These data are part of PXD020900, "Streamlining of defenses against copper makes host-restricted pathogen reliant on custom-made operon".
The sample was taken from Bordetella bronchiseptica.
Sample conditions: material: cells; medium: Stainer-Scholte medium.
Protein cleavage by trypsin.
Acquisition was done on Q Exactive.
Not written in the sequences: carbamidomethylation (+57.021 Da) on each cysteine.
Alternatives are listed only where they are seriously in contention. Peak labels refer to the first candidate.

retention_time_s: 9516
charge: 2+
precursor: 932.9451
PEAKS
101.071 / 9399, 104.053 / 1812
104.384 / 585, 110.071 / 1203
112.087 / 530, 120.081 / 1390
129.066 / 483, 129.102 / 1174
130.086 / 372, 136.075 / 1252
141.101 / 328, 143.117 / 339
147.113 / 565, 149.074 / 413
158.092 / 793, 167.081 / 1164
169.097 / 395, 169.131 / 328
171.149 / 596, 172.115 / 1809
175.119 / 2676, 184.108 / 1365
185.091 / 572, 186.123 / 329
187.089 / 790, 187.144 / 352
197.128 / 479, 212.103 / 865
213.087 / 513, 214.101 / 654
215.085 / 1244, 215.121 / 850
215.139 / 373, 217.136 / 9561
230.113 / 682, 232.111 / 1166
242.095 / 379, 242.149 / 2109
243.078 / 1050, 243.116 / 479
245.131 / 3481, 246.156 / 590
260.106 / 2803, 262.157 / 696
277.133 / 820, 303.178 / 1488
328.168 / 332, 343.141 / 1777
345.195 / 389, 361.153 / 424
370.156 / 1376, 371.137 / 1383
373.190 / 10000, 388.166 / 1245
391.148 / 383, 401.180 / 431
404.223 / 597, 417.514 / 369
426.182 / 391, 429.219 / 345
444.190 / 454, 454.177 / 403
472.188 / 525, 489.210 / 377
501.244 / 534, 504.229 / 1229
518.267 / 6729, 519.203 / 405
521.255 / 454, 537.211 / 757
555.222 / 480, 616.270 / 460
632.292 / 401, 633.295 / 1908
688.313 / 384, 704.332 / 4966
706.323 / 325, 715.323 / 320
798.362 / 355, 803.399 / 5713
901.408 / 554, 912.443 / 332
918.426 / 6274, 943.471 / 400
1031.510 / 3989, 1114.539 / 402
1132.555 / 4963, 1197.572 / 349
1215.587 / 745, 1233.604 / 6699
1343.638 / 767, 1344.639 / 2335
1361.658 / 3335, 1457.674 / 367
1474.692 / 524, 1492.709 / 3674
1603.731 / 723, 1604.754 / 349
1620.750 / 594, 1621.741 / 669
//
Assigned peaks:
ion	m/z
immonium Q	101.071
immonium M	104.053
immonium R-NH3	112.087
int GA	129.066
y1-NH3	158.092
y1	175.119
int TL-CO	187.144
int TL-H2O	197.128
int QT-H2O	212.103
int TL	215.139
a2	217.136
int QT	230.113
int QM-CO	232.111
int IQ	242.149
b2	245.131
y2	246.156
int QM	260.106
y3	303.178
int MQT-H2O	343.141
a3	345.195
int MQT	361.153
b3	373.190
int QMQ	388.166
y4	404.223
int QMQT	489.210
y5-NH3	501.244
b4	504.229
y5	518.267
y6-NH3	616.270
b5	632.292
y6	633.295
y7	704.332
b6-H2O	715.323
y8	803.399
y9-NH3	901.408
y9	918.426
y10	1031.510
y11-H2O	1114.539
y11	1132.555
y12	1233.604
y13-H2O	1343.638
y13-NH3	1344.639
y13	1361.658
y14-H2O	1474.692
y14	1492.709
y15-NH3	1603.731
y15	1620.750
y15 isotope	1621.741
Leading candidate: MIQMQTTLDVADNTGAR, 99%
Modifications: none; Molecular formula: C75H129N23O28S2; Precursor mass error: -3.3 ppm; Bond coverage: 15 of 16; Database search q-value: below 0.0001; From protein: Large ribosomal subunit protein uL14 (rplN, Q7WRB3); Location: 1-17; Protein's organism: Bordetella bronchiseptica; Neutral mass: 1863.876 Da